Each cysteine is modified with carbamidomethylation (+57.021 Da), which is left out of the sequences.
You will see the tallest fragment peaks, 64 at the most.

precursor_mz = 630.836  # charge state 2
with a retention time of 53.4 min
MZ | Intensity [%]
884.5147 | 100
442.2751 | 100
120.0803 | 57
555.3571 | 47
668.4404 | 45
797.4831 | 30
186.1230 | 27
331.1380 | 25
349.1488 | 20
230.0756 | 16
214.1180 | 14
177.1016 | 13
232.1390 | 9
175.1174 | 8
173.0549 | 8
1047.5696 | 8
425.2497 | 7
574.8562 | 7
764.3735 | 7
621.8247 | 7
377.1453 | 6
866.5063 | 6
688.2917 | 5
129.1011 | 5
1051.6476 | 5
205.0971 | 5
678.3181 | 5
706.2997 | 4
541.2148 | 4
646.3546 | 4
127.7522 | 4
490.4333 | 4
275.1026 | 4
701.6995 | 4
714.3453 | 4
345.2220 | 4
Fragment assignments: 175.12 = y1 +R; 232.14 = y2 +G; 345.22 = y3 +L; 442.28 = y4 +P; 555.36 = y5 +L; 668.44 = y6 +L; 797.48 = y7 +E; 884.51 = y8 +S; 173.05 = b2 +GD; 230.08 = b3 +G; 377.15 = b4 +F; 706.30 = b7 +SEL; 425.25 = y4-NH3; 866.51 = y8-H2O; 688.29 = b7-H2O; 349.15 = a4; 621.82 = parent-H2O^2; 177.10 = internal GF-CO; 205.10 = internal GF; 120.08 = imm. F
Call: GDGFSELLPLGR 0.99
Modifications: none; Theoretical neutral mass: 1259.6510 Da; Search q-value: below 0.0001; From protein: Dicer-related helicase (drh-1, G5EDI8); Species: Caenorhabditis elegans; Neutral mass: 1259.657 Da

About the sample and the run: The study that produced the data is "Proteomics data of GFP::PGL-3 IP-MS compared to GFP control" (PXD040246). Origin (species): Caenorhabditis elegans. The sample: material: embryos; treatment: heat stress (26 °C); extract: GFP-Trap immunoprecipitation. Digestion protease: trypsin. The instrument in this experiment was Orbitrap Exploris 480; ions were fragmented by HCD.